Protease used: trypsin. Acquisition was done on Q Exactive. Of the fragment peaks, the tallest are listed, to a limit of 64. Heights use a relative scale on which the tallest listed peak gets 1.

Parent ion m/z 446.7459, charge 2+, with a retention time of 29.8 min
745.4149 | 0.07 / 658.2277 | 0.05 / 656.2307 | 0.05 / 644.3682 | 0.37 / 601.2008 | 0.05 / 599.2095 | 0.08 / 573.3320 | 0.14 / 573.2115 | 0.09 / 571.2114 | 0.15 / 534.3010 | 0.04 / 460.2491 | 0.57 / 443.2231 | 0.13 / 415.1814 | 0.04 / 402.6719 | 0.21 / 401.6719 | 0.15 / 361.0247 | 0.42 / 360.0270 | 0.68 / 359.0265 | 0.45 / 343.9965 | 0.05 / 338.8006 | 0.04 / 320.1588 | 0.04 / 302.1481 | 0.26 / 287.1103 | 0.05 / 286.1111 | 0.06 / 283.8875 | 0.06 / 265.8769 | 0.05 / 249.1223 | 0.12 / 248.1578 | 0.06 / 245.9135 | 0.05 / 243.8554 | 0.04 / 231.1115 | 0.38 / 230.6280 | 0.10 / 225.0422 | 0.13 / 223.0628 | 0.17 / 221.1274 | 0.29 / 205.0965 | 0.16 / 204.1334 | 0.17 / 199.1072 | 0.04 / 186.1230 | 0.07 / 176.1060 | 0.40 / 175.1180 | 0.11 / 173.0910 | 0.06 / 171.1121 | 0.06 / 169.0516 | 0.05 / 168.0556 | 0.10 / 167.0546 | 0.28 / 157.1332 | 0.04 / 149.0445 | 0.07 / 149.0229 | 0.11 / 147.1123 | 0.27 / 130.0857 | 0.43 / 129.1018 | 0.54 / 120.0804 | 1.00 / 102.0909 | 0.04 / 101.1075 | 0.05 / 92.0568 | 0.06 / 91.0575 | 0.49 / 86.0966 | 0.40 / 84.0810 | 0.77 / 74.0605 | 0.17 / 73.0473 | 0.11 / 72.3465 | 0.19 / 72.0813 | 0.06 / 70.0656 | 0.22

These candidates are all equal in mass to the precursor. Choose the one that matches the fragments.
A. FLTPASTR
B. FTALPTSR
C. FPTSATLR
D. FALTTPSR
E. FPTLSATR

B
Matching the b and y ions to the spectrum gives 2 for A, 8 for B, 2 for C, 5 for D and 2 for E.

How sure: 99%
Identified fragments: 70.0656 (immonium P); 74.0605 (immonium T); 86.0966 (immonium L/I); 120.0804 (immonium F); 175.1180 (y1); 221.1274 (a2); 230.6280 (y4++); 231.1115 (b2-H2O); 249.1223 (b2); 302.1481 (b3-H2O); 320.1588 (b3); 443.2231 (y4-NH3); 460.2491 (y4); 573.3320 (y5); 644.3682 (y6); 745.4149 (y7)